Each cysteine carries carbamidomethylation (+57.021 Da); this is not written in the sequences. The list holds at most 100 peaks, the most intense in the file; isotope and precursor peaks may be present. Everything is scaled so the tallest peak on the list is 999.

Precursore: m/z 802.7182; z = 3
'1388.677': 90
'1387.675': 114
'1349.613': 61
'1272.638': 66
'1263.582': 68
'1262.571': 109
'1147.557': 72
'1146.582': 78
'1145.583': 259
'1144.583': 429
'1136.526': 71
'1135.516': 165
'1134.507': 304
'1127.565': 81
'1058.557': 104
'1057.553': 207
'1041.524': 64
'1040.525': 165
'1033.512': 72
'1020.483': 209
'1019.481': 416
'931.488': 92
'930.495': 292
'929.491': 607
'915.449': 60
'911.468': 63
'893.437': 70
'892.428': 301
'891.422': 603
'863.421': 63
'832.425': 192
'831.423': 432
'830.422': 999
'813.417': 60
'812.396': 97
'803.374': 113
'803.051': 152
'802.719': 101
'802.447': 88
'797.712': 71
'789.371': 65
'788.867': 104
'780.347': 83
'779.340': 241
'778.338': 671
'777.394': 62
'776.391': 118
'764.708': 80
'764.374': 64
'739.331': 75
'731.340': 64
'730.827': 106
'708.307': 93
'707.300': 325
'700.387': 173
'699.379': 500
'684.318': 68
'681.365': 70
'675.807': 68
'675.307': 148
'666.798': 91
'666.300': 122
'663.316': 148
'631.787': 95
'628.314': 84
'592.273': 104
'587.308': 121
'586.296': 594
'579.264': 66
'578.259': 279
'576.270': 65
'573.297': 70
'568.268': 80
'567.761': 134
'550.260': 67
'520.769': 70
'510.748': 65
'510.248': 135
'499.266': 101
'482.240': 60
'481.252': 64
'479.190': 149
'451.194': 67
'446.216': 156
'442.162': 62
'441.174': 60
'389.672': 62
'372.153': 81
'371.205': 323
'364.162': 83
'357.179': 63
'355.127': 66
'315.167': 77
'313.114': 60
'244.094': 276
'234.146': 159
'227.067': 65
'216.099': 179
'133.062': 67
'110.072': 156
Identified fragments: 234.146 (y2 +SK) | 371.205 (y3 +H) | 499.266 (y4 +Q) | 586.296 (y5 +S) | 699.379 (y6 +L) | 830.422 (y7 +M) | 929.491 (y8 +V) | 1057.553 (y9 +Q) | 1144.583 (y10 +S) | 1272.638 (y11 +Q) | 1387.675 (y12 +D) | 764.374 (y20^3+) | 479.190 (b4) | 578.259 (b5 +V) | 707.300 (b6 +E) | 778.338 (b7 +A) | 389.672 (b7^2+) | 891.422 (b8 +L) | 446.216 (b8^2+) | 1019.481 (b9 +Q) | 510.248 (b9^2+) | 1134.507 (b10 +D) | 567.761 (b10^2+) | 1262.571 (b11 +Q) | 631.787 (b11^2+) | 1349.613 (b12 +S) | 675.307 (b12^2+) | 739.331 (b13^2+ +Q) | 788.867 (b14^2+ +V) | 481.252 (y4-H2O) | 482.240 (y4-NH3) | 681.365 (y6-H2O) | 911.468 (y8-H2O) | 1040.525 (y9-NH3) | 520.769 (y9-NH3^2+) | 1127.565 (y10-NH3) | 628.314 (y11-NH3^2+) | 666.300 (b12-H2O^2+) | 730.827 (b13-NH3^2+) | 451.194 (a4) | 550.260 (a5) | 802.719 (p^3+) | 216.099 (int QS) | 244.094 (int QD) | 315.167 (int SQV) | 357.179 (int LQD) | 364.162 (int PEH) | 372.153 (int QDQ) | 592.273 (int PEHVE) | 663.316 (int PEHVEA) | 110.072 (immonium H) | 510.748 (b9^2+ 13C) | 579.264 (b5 13C) | 666.798 (b12-H2O^2+ 13C) | 675.807 (b12^2+ 13C) | 700.387 (y6 13C) | 708.307 (b6 13C) | 764.708 (y20^3+ 13C) | 779.340 (b7 13C) | 780.347 (b7 13C2) | 789.371 (b14^2+ 13C) | 803.051 (p^3+ 13C) | 831.423 (y7 13C) | 832.425 (y7 13C2) | 892.428 (b8 13C) | 893.437 (b8 13C2) | 930.495 (y8 13C) | 1020.483 (b9 13C) | 1041.524 (y9-NH3 13C) | 1058.557 (y9 13C) | 1135.516 (b10 13C) | 1136.526 (b10 13C2) | 1145.583 (y10 13C) | 1146.582 (y10 13C2) | 1263.582 (b11 13C) | 1388.677 (y12 13C)
Ranking: {"DPEHVEALQDQSQVMLSQHSK": "very high"}
Calculated monoisotopic mass: 2405.1281 Da | Precursor error: +1.9 ppm | Source protein: Photoreceptor-specific nuclear receptor (NR2E3, Q9Y5X4) | Position in protein: 338-358 | Taxon: Homo sapiens | Neutral mass: 2405.133 Da

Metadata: This one is from Homo sapiens. For digestion, trypsin was used. The experiment used HCD for fragmentation.